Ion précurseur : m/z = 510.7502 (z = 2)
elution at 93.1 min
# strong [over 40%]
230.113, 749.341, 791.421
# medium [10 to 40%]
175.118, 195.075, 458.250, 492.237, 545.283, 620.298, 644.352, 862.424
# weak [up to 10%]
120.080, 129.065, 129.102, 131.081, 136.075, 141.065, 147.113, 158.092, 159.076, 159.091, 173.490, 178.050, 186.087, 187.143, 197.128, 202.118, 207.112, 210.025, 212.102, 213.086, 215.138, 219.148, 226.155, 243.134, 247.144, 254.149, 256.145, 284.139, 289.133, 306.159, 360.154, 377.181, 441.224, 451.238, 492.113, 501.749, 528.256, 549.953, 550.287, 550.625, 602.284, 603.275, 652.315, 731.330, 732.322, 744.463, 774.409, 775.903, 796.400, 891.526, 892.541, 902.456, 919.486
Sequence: GTLEQWMR
Certainty: 99%
Modified residues: none
Molecular formula: C44H69N13O13S
Monoisotopic mass: 1019.4859 Da
Precursor mass error: -0.0 ppm
Intensity explained: 31%
Backbone bonds with an ion: 6 of 7
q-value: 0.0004
Protein: Interferon-induced, double-stranded RNA-activated protein kinase (Eif2ak2, Q03963)
Neutral mass: 1019.486 Da
Residues whose order the peaks leave open: G1-T2
Annotation:
175.118  y_1
306.159  y_2
492.237  y_3
620.298  y_4
749.341  y_5
862.424  y_6
159.076  b_2
158.092  y_1-NH3
289.133  y_2-NH3
602.284  y_4-H2O
603.275  y_4-NH3
731.330  y_5-H2O
732.322  y_5-NH3
141.065  b_2-H2O
254.149  b_3-H2O
131.081  a_2
501.749  precursor-H2O(2+)
159.091  immonium W
Apparently also in the isolation window: TQFVSPWR, 2+, precursor 510.77. Ions: b_2 230.113, b_3 377.181, y_3 458.250, y_4 545.283, y_5 644.352, y_6 791.421

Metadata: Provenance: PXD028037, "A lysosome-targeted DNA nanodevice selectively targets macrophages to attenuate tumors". The analysed material came from Mus musculus. Enzymatic digestion was performed using trypsin. The mass spectrometer used was Orbitrap Fusion Lumos, with HCD as the fragmentation method.